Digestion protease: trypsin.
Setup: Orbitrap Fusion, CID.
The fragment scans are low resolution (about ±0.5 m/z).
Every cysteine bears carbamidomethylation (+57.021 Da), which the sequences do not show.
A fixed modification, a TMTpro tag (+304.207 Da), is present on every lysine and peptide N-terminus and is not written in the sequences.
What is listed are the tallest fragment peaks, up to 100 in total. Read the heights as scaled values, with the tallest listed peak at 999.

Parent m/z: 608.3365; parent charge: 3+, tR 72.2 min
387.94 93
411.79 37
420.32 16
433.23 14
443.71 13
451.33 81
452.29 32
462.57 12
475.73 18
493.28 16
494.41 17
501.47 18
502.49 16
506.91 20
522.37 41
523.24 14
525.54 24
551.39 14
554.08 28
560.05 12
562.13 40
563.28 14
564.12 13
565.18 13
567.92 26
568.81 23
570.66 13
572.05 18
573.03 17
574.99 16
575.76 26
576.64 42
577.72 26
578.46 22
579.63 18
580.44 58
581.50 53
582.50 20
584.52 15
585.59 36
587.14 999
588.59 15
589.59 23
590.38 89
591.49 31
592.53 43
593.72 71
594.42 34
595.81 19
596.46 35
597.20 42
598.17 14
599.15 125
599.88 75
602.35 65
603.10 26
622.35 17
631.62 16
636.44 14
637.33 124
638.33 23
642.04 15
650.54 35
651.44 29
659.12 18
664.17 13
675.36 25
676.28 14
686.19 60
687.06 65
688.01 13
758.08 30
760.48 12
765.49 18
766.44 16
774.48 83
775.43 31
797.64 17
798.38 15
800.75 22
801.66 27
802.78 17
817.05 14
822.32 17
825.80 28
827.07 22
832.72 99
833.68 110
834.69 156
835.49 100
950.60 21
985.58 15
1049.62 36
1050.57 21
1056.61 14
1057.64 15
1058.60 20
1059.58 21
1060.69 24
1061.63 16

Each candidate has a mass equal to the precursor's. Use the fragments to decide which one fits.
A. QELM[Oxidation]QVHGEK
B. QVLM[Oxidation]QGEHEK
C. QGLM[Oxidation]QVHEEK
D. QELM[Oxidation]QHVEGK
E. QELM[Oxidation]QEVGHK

Pick A, QELM[Oxidation]QVHGEK. Looking at matched b and y ions, we get 17 for A, 7 for B, 6 for C, 12 for D and 11 for E.

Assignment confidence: 99%
Peak identities: 451.33 [y1]; 580.44 [y2]; 637.33 [y3]; 774.48 [y4]; 387.94 [y4^2+]; 675.36 [b3]; 950.60 [b5]; 1049.62 [b6]; 452.29 [y1 isotope]; 638.33 [y3 isotope]; 676.28 [b3 isotope]; 775.43 [y4 isotope]; 1050.57 [b6 isotope]